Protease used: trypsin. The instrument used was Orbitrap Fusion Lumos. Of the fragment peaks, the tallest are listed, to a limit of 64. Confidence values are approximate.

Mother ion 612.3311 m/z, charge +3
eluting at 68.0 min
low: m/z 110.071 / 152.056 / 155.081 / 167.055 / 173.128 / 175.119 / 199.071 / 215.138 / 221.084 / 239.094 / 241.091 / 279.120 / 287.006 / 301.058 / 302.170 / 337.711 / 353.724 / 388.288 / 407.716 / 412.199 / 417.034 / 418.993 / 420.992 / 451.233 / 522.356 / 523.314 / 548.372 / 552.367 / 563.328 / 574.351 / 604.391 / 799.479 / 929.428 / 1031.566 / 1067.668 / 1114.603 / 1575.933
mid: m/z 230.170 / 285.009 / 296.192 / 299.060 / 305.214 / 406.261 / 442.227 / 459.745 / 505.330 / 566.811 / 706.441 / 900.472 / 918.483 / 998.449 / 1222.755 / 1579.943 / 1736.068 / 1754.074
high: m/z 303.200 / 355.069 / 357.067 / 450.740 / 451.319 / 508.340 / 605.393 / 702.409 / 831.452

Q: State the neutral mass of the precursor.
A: 1833.971 Da; that is (m/z − 1.00728) times 3.

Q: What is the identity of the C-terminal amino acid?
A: Lysine (K).

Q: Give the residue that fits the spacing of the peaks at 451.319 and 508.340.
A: Gap 57.021: glycine (G), residue mass 57.021.

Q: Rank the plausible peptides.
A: (tmtpro)-TVS(ph)QESLTPGK(tmtpro)
P(correct): 99%
Also possible: none

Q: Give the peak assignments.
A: int. PG at 155.081 | int. LT at 215.138 | int. SLT at 302.170 | y3^2 at 303.200 | cleaved tag at 305.214 | y4^2 at 353.724 | b1 at 406.261 | y1 at 451.319 | b2 at 505.330 | y2 at 508.340 | b3-98 at 574.351 | y3 at 605.393 | b4-98 at 702.409 | y4 at 706.441 | b5-98 at 831.452 | b6-98 at 918.483 | b5 at 929.428 | b6-18 at 998.449 | b7-98 at 1031.566

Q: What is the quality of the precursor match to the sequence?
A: The calculated value is m/z 612.3318, and the resulting error is -1.1 ppm.

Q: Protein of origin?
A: Nexilin (Nexn, Q7TPW1), residues 294 to 304.

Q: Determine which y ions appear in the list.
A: y1, y2, y3 and y4.

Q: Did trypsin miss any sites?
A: No missed sites.